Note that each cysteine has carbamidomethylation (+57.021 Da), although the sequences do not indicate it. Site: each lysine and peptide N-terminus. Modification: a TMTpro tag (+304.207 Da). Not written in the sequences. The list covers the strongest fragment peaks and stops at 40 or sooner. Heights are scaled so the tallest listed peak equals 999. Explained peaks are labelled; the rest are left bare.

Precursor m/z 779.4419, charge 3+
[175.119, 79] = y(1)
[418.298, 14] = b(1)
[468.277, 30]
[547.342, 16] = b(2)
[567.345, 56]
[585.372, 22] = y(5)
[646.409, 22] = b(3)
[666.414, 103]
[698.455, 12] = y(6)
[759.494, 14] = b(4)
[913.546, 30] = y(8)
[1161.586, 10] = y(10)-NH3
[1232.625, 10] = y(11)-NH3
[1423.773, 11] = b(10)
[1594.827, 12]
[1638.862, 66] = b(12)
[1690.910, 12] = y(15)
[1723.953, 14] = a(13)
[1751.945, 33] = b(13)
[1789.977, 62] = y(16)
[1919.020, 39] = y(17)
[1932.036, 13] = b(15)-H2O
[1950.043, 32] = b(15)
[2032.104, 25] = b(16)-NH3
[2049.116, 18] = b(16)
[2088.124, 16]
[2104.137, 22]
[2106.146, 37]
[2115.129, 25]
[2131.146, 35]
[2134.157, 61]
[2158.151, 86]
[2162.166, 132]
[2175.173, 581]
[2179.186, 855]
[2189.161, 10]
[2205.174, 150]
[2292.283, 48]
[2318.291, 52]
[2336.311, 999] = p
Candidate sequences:
#1 LEVLTNLANETNIPTVLR plus a sodium ion in place of a proton (+21.982 Da), site not determined (very likely)
Species: Rattus norvegicus
Observed mass: 2335.304 Da

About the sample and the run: Sample species: Rattus norvegicus. Conditions of this sample: material: hippocampus; time: aged (70 weeks old at start); tmt mix: ethanol gavage and water gavage rats; fraction: 14. Proteins were digested with trypsin. The mass spectrometer was Q Exactive HF.